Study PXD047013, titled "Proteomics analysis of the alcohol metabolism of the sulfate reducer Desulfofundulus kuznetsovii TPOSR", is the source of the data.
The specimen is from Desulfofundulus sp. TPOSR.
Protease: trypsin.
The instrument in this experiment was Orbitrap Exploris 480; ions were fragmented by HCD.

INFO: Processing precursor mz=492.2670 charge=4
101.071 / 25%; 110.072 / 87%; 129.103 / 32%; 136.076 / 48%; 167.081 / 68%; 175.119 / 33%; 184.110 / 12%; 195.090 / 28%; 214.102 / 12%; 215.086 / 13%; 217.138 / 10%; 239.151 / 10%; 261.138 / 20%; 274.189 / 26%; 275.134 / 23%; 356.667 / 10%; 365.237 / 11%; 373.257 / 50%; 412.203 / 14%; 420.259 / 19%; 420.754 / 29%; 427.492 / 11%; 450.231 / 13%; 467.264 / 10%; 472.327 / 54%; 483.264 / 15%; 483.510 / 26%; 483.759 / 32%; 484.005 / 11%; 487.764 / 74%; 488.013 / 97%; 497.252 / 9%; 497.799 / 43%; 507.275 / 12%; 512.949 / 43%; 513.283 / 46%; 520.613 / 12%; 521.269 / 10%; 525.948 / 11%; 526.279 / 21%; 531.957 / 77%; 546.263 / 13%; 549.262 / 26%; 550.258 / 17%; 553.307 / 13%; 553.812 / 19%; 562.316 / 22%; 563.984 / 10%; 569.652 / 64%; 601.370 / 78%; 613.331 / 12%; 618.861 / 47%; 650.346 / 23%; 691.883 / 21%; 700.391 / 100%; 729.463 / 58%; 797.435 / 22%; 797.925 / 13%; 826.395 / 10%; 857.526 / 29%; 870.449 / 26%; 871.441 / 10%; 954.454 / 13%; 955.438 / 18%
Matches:
  QMLGHYLEHQKEVVVR (prob. 99%)
Formula: C87H140N26O24S
Cleavages seen: 15 of 15
Measured neutral mass: 1965.039 Da
Stretches of unproven order: none
Identified fragments: 700.39 y11++; 488.01 precursor-NH3++++; 110.07 Imm-H; 601.37 y5; 531.96 y13+++; 487.76 precursor-H2O++++; 569.65 y14+++; 729.46 y6; 472.33 y4; 373.26 y3; 136.08 Imm-Y; 618.86 y10++; 513.28 y12+++ M+1; 497.80 y8++; 512.95 y12+++; 175.12 y1; 420.75 y7-NH3++; 857.53 y7; 195.09 GH internal; 549.26 b5-H2O; 274.19 y2; 101.07 a1; 275.13 b5-H2O++; 797.44 y13++; 562.32 y9++; 691.88 y11-NH3++; 420.26 y7-H2O++; 955.44 b8-NH3; 412.20 b4-H2O; 553.31 y9-H2O++; 546.26 b9-H2O++; 954.45 b8-H2O; 613.33 y15+++; 365.24 y6++; 427.49 y14++++; 356.67 b6-H2O++; 826.40 b7-NH3; 467.26 y11+++